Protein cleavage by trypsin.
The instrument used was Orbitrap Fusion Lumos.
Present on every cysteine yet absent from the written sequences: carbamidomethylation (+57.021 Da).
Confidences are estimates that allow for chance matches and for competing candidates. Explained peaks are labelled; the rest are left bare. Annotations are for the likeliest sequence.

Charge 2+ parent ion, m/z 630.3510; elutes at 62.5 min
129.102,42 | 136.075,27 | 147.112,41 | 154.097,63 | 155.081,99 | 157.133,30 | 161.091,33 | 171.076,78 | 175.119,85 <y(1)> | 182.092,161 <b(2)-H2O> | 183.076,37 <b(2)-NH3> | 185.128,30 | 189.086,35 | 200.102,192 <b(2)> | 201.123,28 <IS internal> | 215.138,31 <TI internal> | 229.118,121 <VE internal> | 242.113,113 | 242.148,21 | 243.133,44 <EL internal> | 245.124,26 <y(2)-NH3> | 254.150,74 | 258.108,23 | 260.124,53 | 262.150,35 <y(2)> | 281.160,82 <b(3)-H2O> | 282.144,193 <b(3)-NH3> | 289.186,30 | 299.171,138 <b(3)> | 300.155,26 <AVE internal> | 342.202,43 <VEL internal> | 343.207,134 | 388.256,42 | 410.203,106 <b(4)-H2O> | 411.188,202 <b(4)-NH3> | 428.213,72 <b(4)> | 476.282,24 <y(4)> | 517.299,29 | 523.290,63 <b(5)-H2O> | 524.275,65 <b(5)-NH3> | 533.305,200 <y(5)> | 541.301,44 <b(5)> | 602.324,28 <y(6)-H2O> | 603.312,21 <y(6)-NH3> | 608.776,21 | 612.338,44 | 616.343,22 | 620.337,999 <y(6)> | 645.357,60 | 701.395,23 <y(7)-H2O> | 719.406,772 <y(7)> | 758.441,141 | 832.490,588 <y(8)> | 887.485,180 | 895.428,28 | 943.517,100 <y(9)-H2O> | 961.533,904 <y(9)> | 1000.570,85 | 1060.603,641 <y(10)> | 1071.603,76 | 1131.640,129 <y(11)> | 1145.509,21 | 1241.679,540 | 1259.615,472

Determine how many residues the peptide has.
A total of 12 residues.

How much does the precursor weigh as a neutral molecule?
Subtract 1.00728 from the m/z and multiply the result by 2: 1258.687 Da.

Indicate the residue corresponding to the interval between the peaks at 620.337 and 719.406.
Measured gap 99.069 versus residue mass 99.068: a match to valine (V).

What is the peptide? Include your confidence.
QAVELVSGTISR (99%)